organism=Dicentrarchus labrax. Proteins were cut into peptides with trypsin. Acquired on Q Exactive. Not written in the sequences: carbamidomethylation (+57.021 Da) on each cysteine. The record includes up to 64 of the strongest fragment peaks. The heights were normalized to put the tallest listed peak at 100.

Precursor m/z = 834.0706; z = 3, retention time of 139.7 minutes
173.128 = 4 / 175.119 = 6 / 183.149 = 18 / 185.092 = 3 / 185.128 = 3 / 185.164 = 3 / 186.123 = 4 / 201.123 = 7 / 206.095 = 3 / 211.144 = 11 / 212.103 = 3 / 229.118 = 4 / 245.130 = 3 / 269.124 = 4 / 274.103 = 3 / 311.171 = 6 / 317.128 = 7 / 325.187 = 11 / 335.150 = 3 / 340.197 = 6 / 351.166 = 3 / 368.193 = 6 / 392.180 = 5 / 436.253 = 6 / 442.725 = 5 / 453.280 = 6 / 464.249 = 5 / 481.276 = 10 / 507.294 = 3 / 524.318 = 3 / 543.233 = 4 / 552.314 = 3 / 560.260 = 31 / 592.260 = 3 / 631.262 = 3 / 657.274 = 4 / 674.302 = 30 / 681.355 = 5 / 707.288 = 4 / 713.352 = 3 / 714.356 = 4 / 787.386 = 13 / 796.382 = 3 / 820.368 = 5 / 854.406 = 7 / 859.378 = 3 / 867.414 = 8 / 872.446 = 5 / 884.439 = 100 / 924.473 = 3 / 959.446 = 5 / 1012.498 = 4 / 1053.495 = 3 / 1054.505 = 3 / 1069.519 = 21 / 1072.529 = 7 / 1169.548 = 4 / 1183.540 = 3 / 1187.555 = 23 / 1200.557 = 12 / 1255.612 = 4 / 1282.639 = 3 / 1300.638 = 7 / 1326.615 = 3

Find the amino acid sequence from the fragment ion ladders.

Given a precursor m/z of 834.0706 and a charge of 3+, the neutral mass equals 2499.190 Da.

y series, C-terminal end first, starting from the mass of water plus a proton (19.018):
y1 175.119: +156.101 = R
y2 335.150: +160.031 = C(+57.02)
y4 560.260: +225.110 = a gap, perhaps P + Q
y5 674.302: +114.042 = N
y6 787.386: +113.084 = L/I
y7 884.439: +97.053 = P
y8 1012.498: +128.059 = Q
y9 1069.519: +57.021 = G
y10 1200.557: +131.038 = M
Last y ion to MH+: 1299.64 = a stretch of undetermined residues

b ladder as read from the N-terminus, with a proton (1.007) as the base:
b ion 269.124: +268.117 = a gap, perhaps H + M
b ion 368.193: +99.069 = V
b ion 481.276: +113.083 = L/I
b ion 552.314: +71.038 = A
b ion 681.355: +129.041 = E
b ion 796.382: +115.027 = D
b ion 959.446: +163.064 = Y
b ion 1072.529: +113.083 = L/I
b ion 1187.555: +115.026 = D
b ion 1300.638: +113.083 = L/I

Sequence with mass gaps: {268.117}VLAEDYLDLMGQPLN{225.110}CR. Mass does not tell L from I, so L stands for either.

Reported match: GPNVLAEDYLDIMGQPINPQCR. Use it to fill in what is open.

GPN accounts for the 268.117 gap (calc. 268.117).
PQ accounts for the 225.110 gap (calc. 225.111).
The peptide's calculated mass is 2499.189 Da.

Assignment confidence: 0.99
Matched peaks: y1 175.119, y2 335.150, y4 560.260, y5 674.302, y6 787.386, y7 884.439, y7++ 442.725, y8 1012.498, y9 1069.519, y10 1200.557, b3 269.124, b4 368.193, b5 481.276, b6 552.314, b7 681.355, b8 796.382, b9 959.446, b10 1072.529, b11 1187.555, b12 1300.638, y4-NH3 543.233, y5-NH3 657.274, y7-NH3 867.414, y10-NH3 1183.540, b4-NH3 351.166, b5-NH3 464.249, b11-H2O 1169.548, b12-H2O 1282.639, a4 340.197, a5 453.280, a6 524.318, int. PI-CO 183.149, int. LA 185.128, int. LD-CO 201.123, int. PI 211.144, int. PN 212.103, int. LD 229.118, int. IM 245.130, int. PNV 311.171, int. MGQ 317.128, int. PIN 325.187, int. DYL 392.180